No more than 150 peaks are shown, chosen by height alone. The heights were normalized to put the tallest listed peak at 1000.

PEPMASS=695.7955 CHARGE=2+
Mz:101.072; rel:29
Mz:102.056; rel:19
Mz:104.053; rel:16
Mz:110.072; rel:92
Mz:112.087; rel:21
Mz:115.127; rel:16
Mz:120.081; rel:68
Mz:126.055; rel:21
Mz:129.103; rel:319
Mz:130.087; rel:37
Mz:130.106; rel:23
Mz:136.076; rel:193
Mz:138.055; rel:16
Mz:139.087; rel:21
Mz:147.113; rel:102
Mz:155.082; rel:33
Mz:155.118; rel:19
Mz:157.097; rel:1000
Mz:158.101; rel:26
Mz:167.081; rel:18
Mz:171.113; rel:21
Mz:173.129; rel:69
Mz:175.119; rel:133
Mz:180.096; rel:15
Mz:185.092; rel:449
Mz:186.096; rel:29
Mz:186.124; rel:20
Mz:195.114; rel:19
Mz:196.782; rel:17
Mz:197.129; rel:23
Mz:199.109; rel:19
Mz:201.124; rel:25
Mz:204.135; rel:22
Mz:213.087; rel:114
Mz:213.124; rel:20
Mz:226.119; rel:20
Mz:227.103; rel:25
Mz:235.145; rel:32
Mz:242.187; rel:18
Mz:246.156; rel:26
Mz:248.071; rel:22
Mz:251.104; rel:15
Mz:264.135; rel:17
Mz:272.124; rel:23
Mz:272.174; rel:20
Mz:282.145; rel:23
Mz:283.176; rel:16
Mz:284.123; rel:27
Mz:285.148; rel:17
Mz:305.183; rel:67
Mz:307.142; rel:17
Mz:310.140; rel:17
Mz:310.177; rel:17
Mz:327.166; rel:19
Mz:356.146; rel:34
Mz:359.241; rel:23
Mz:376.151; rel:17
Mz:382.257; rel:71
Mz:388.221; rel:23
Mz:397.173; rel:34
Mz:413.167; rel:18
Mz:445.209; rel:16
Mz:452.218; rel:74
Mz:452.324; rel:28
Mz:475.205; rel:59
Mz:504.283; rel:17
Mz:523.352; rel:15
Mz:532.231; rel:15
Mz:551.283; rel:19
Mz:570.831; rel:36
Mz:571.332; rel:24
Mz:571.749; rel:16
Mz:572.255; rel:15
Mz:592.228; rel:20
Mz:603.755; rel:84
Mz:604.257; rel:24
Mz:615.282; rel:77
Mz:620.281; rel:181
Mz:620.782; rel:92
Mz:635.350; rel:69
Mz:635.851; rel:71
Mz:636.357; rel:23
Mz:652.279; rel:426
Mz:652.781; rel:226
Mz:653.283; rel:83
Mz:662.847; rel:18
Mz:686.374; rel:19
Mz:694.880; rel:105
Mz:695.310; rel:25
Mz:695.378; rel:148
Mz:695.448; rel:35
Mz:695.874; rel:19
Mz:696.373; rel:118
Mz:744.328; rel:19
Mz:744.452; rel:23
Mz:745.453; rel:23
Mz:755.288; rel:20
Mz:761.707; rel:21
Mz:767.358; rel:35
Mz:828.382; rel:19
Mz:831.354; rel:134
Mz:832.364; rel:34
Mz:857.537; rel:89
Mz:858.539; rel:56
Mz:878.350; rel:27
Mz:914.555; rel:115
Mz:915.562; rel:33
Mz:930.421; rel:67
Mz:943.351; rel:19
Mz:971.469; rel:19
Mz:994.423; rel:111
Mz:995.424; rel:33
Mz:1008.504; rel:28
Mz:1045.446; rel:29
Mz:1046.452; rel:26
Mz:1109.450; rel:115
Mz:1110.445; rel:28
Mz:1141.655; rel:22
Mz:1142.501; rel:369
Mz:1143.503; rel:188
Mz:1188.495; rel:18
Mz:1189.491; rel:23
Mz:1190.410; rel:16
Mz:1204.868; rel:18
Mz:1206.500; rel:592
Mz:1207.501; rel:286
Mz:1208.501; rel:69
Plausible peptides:
1. SPPDYSEYM(+15.99)TGK (0.99)
Mods: oxidation on M9
Chemical formula: C60H87N13O23S
Monoisotopic mass: 1389.5758 Da
Precursor error: +0.4 ppm
Share of listed intensity explained: 71%
Protein's organism: Homo sapiens
Precursor neutral mass: 1389.576 Da
Residues whose order the peaks leave open: none
Assigned peaks: {"102.06": "Imm-E", "104.05": "Imm-M", "129.10": "y1-H2O", "130.09": "y1-NH3", "130.11": "y1-H2O 13C", "136.08": "Imm-Y", "147.11": "y1", "157.10": "a2", "158.10": "a2 13C", "167.08": "b2-H2O", "185.09": "b2", "186.10": "b2 13C", "186.12": "y2-H2O", "195.11": "PP internal", "204.14": "y2", "213.09": "PD internal", "251.10": "YS internal", "264.14": "b3-H2O", "282.15": "b3", "305.18": "y3", "310.14": "PPD internal", "376.15": "PDY internal", "388.22": "y4-CH4SO", "397.17": "b4", "452.22": "y4", "551.28": "y5-CH4SO", "592.23": "PDYSE internal", "603.76": "y10²⁺", "604.26": "y10²⁺ 13C", "615.28": "y5", "620.28": "y11-CH4SO²⁺", "620.78": "y11-CH4SO²⁺ 13C", "652.28": "y11²⁺", "652.78": "y11²⁺ 13C", "653.28": "y11²⁺ 13C2", "744.33": "y6", "755.29": "PDYSEY internal", "767.36": "y7-CH4SO", "831.35": "y7", "832.36": "y7 13C", "930.42": "y8-CH4SO", "994.42": "y8", "995.42": "y8 13C", "1045.45": "y9-CH4SO", "1046.45": "y9-CH4SO 13C", "1109.45": "y9", "1110.45": "y9 13C", "1142.50": "y10-CH4SO", "1143.50": "y10-CH4SO 13C", "1188.50": "y10-H2O", "1189.49": "y10-H2O 13C", "1206.50": "y10", "1207.50": "y10 13C", "1208.50": "y10 13C2"}

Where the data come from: Organism of origin: Homo sapiens. Experimental condition: material: bladder tissue; method: LC-MS/MS, Q Exactive HF. The data were collected using HCD fragmentation.